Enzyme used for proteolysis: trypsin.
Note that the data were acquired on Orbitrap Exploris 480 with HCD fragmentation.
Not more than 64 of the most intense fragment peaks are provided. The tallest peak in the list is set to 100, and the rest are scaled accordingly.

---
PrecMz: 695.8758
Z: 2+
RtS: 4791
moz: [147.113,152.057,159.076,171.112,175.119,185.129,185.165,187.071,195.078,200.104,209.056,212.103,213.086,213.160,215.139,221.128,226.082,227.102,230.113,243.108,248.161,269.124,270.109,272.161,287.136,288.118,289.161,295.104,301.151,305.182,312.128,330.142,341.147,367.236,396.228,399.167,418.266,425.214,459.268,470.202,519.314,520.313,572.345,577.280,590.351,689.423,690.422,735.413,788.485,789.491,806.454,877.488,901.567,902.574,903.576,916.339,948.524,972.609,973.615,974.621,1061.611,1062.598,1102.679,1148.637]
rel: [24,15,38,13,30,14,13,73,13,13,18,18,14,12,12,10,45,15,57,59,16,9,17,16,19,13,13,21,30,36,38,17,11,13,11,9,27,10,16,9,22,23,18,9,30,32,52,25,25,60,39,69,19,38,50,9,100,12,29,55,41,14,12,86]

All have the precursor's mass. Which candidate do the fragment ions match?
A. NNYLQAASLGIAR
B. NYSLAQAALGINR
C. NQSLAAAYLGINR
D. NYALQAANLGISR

Answer: C

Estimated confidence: 99%
Fragment assignments:
| m/z | ion |
|---|---|
| 175.119 | y1 |
| 226.082 | b2-NH3 |
| 243.108 | b2 |
| 272.161 | int(SLA) |
| 289.161 | y2 |
| 312.128 | b3-H2O |
| 330.142 | b3 |
| 425.214 | b4-H2O |
| 459.268 | y4 |
| 572.345 | y5 |
| 735.413 | y6 |
| 806.454 | y7 |
| 877.488 | y8 |
| 948.524 | y9 |
| 1061.611 | y10 |
| 1148.637 | y11 |
Probable co-eluting peptide: GETQALVVATLGTK, charge 2, m/z 694.39; its peaks: y1 147.113, b2 187.071, y2 248.161, b3 288.118, y3 305.182, y4 418.266, y5 519.314, y6 590.351, y8 788.485, y9 901.567, y10 972.609